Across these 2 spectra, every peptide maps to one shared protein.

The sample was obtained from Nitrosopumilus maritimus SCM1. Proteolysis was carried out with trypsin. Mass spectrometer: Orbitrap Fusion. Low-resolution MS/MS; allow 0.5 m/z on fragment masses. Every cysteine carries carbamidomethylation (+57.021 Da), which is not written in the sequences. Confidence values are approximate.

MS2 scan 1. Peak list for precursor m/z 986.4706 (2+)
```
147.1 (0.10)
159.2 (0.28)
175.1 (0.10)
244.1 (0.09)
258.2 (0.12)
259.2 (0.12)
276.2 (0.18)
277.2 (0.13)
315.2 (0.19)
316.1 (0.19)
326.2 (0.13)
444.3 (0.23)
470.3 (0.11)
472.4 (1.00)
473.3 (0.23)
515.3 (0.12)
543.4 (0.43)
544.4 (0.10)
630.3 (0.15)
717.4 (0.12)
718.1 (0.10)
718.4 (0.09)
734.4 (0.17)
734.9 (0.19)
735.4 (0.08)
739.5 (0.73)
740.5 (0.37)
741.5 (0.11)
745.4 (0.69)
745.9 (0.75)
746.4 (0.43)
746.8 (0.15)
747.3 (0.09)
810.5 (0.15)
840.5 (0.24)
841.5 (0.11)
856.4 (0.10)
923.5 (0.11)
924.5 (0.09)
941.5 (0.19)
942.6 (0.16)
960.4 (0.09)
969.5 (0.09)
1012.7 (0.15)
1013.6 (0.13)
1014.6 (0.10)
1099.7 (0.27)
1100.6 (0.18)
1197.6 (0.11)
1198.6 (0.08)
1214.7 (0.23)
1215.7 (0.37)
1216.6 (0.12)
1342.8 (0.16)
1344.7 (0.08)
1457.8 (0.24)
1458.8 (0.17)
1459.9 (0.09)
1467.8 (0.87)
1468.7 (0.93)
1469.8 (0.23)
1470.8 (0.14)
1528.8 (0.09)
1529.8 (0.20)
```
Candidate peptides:
  AGWEADQDSATTPVAPVEK (prob. 0.99)
Explained peaks:
```
147.1 (0.10) y1
159.2 (0.28) imm(W)
175.1 (0.10) ?
244.1 (0.09) ?
258.2 (0.12) ?
259.2 (0.12) ?
276.2 (0.18) y2
277.2 (0.13) ?
315.2 (0.19) b3
316.1 (0.19) ?
326.2 (0.13) ?
444.3 (0.23) b4
470.3 (0.11) ?
472.4 (1.00) y4
473.3 (0.23) y4 isotope
515.3 (0.12) b5
543.4 (0.43) y5
544.4 (0.10) y5 isotope
630.3 (0.15) b6
717.4 (0.12) ?
718.1 (0.10) ?
718.4 (0.09) ?
734.4 (0.17) ?
734.9 (0.19) ?
735.4 (0.08) ?
739.5 (0.73) y7
740.5 (0.37) y7 isotope
741.5 (0.11) ?
745.4 (0.69) ?
745.9 (0.75) ?
746.4 (0.43) ?
746.8 (0.15) ?
747.3 (0.09) ?
810.5 (0.15) ?
840.5 (0.24) y8
841.5 (0.11) y8 isotope
856.4 (0.10) b8-NH3
923.5 (0.11) ?
924.5 (0.09) ?
941.5 (0.19) y9
942.6 (0.16) ?
960.4 (0.09) b9
969.5 (0.09) ?
1012.7 (0.15) y10
1013.6 (0.13) ?
1014.6 (0.10) ?
1099.7 (0.27) y11
1100.6 (0.18) y11 isotope
1197.6 (0.11) ?
1198.6 (0.08) ?
1214.7 (0.23) y12
1215.7 (0.37) ?
1216.6 (0.12) ?
1342.8 (0.16) y13
1344.7 (0.08) ?
1457.8 (0.24) y14
1458.8 (0.17) y14 isotope
1459.9 (0.09) ?
1467.8 (0.87) ?
1468.7 (0.93) ?
1469.8 (0.23) ?
1470.8 (0.14) ?
1528.8 (0.09) y15
1529.8 (0.20) ?
```

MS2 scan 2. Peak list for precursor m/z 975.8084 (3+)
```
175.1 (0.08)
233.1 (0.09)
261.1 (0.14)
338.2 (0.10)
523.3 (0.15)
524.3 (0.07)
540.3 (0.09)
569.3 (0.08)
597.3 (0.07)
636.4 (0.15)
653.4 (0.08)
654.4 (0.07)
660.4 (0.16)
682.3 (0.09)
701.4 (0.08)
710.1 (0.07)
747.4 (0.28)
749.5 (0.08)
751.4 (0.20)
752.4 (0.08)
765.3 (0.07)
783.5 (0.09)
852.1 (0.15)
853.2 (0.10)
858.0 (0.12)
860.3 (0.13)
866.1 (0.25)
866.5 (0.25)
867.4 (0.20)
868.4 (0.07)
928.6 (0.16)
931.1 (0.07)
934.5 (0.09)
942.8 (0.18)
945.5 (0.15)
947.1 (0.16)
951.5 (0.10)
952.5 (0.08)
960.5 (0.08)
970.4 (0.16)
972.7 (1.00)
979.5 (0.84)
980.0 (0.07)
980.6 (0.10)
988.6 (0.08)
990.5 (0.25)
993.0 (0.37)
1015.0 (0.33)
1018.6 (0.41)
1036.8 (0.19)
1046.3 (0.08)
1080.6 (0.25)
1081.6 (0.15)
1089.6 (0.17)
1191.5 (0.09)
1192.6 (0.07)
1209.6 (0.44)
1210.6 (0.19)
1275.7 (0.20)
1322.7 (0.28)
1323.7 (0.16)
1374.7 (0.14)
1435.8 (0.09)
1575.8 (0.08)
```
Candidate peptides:
  IFMTSWANPENAQLLETIDDLNAYR (prob. 0.99)
Explained peaks:
```
175.1 (0.08) y1
233.1 (0.09) a2
261.1 (0.14) b2
338.2 (0.10) y2
523.3 (0.15) y4
524.3 (0.07) y4 isotope
540.3 (0.09) ?
569.3 (0.08) ?
597.3 (0.07) ?
636.4 (0.15) y5
653.4 (0.08) ?
654.4 (0.07) ?
660.4 (0.16) ?
682.3 (0.09) b12++
701.4 (0.08) ?
710.1 (0.07) ?
747.4 (0.28) ?
749.5 (0.08) b6-NH3
751.4 (0.20) y6
752.4 (0.08) y6 isotope
765.3 (0.07) ?
783.5 (0.09) ?
852.1 (0.15) ?
853.2 (0.10) ?
858.0 (0.12) ?
860.3 (0.13) ?
866.1 (0.25) y15-H2O++
866.5 (0.25) y7
867.4 (0.20) ?
868.4 (0.07) ?
928.6 (0.16) ?
931.1 (0.07) ?
934.5 (0.09) b8-NH3
942.8 (0.18) ?
945.5 (0.15) ?
947.1 (0.16) ?
951.5 (0.10) b8
952.5 (0.08) b8 isotope
960.5 (0.08) ?
970.4 (0.16) ?
972.7 (1.00) ?
979.5 (0.84) y8
980.0 (0.07) ?
980.6 (0.10) ?
988.6 (0.08) ?
990.5 (0.25) ?
993.0 (0.37) ?
1015.0 (0.33) ?
1018.6 (0.41) ?
1036.8 (0.19) ?
1046.3 (0.08) ?
1080.6 (0.25) y9
1081.6 (0.15) y9 isotope
1089.6 (0.17) ?
1191.5 (0.09) y10-H2O
1192.6 (0.07) ?
1209.6 (0.44) y10
1210.6 (0.19) y10 isotope
1275.7 (0.20) ?
1322.7 (0.28) y11
1323.7 (0.16) y11 isotope
1374.7 (0.14) ?
1435.8 (0.09) y12
1575.8 (0.08) ?
```

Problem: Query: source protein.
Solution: DUF7482 domain-containing protein (Nmar_0730, A9A4D7).

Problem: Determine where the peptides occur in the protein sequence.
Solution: AGWEADQDSATTPVAPVEK (62-80), IFMTSWANPENAQLLETIDDLNAYR (380-404).

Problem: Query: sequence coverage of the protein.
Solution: Sequence coverage is 10% (44 of 432 residues).